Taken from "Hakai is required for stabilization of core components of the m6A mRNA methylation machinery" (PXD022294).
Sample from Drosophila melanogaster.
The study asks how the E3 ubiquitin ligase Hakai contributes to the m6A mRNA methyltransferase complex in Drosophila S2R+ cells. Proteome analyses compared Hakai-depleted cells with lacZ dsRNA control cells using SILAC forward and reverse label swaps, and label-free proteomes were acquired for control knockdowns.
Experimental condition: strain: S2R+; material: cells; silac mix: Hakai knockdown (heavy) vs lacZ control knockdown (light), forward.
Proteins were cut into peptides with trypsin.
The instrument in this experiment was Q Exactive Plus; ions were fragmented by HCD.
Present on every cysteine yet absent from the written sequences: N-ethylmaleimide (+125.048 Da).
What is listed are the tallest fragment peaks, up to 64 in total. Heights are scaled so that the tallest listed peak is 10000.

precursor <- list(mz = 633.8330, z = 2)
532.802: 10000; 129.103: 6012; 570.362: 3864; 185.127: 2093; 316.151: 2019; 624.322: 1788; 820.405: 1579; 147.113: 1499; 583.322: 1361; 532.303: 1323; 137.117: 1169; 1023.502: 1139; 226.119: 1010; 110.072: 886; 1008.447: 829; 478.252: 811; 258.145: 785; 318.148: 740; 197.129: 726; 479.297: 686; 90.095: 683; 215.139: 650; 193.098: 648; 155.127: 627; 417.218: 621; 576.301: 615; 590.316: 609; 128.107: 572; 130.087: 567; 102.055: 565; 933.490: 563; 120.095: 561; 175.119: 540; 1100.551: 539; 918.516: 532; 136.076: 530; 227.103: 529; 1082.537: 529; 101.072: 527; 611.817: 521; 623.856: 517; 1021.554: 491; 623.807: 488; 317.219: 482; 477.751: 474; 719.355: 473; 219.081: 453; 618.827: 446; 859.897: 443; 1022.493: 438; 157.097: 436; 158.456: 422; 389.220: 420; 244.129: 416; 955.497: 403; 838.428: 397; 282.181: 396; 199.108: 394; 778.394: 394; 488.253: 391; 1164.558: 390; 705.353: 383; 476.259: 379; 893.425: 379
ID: SDLLTEEQR(+10)R(+10) [near certain, 99%]
PTMs: a heavy SILAC label on R9 and a heavy SILAC label on R10
Elemental formula: C38[13C]12H87N9[15N]8O20
Calculated monoisotopic mass: 1265.6479 Da
Precursor mass error: +2.8 ppm
Matched intensity: 29%
Backbone bonds with an ion: 6 of 9
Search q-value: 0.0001
Protein: Large subunit GTPase 1 homolog (Ns3, Q9W590)
Protein positions: 215-224
Observed mass: 1265.651 Da
Residues whose order the peaks leave open: T5-E7, Q8-R9
Peak assignments: y1 = 185.127, y3 = 479.297, y6 = 838.428, y7^2+ = 476.259, y8^2+ = 532.802, y9^2+ = 590.316, b3 = 316.151, b9 = 1082.537, imm(Q) = 101.072, imm(E) = 102.055